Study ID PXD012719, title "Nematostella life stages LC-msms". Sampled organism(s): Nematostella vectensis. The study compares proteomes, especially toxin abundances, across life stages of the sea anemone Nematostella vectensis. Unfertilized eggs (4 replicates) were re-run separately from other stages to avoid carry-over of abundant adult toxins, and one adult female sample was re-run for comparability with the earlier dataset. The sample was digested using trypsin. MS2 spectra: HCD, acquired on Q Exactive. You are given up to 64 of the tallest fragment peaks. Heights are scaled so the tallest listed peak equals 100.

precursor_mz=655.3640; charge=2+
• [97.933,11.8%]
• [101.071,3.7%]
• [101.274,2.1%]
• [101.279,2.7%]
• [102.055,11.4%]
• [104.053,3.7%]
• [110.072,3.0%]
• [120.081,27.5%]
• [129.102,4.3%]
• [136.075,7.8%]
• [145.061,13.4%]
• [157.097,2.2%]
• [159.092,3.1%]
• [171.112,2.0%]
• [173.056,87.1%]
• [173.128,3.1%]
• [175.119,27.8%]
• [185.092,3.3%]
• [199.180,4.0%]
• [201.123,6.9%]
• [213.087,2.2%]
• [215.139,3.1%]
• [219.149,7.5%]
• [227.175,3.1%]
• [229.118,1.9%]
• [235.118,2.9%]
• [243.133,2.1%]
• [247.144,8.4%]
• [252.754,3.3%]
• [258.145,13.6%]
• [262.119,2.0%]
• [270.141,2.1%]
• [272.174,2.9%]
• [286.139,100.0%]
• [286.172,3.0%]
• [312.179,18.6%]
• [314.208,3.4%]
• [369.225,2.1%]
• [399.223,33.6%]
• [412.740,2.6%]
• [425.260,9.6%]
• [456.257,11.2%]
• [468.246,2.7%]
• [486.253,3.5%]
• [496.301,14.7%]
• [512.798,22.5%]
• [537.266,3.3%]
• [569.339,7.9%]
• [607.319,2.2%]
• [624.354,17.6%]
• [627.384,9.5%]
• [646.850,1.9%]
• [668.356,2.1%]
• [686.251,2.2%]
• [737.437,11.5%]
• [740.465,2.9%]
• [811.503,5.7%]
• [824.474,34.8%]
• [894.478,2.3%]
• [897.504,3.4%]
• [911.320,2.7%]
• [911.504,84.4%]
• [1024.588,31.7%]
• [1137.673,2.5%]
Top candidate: [+43.0058]-EILSSLQALHR (good, 90%)
Cleavages seen: 10 of 10; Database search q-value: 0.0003; Source protein: Ferritin (NEMVEDRAFT_v1g123261, A7SM22); Protein positions: 97-107; Neutral mass: 1308.713 Da; Stretches of unproven order: none
Peaks accounted for:
b2 286.139
b1 173.056
y8 911.504
y7 824.474
b3 399.223
y9 1024.588
y1 175.119
y9++ 512.798
y2 312.179
y5 624.354
y4 496.301
a2 258.145
a1 145.061
y6 737.437
imm. E 102.055
y8++ 456.257
y3 425.260
y10++ 569.339
internal LS 201.123
internal IL-CO 199.180
imm. Q 101.071
b4 486.253
internal ILS 314.208
internal IL 227.175
internal LS-CO 173.128
imm. H 110.072
b4-H2O 468.246
y7++ 412.740
y10 1137.673
y8-NH3 894.478
y6++ 369.225
b6-H2O 668.356
prec-NH3++ 646.850